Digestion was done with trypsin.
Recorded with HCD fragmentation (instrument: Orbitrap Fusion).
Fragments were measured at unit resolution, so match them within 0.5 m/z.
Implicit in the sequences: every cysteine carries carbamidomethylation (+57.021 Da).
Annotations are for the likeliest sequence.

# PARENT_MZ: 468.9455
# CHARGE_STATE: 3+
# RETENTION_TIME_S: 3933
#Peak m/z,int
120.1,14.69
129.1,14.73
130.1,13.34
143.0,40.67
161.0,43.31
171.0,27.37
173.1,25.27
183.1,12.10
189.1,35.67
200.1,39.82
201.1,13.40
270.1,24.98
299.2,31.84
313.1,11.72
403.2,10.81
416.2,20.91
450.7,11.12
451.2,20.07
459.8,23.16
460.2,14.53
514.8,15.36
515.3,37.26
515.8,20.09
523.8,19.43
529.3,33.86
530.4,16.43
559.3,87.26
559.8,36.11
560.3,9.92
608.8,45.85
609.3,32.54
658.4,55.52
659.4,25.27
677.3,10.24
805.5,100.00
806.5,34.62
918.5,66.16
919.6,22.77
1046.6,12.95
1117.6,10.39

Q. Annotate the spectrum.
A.
ion	m/z
y3 +LRK	416.2
y4 +I	529.3
y5 +E	658.4
y6 +F	805.5
y6++	403.2
y7 +L	918.5
y7++	459.8
y8 +Q	1046.6
y8++	523.8
y9 +A	1117.6
y9++	559.3
y10++ +V	608.8
b2 +ST	189.1
y1-H2O	129.1
y7-H2O++	450.7
y8-H2O++	514.8
b2-H2O	171.0
b3-H2O	270.1
a2	161.0
immonium F	120.1
y6 M+1	806.5
y7 M+1	919.6

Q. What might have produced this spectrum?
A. STVAQLFEILRK, probability 99%

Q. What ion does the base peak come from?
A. The peak at m/z 805.5 belongs to y6, i.e. the last 6 residues (FEILRK), charge 1+.

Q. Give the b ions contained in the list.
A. b2.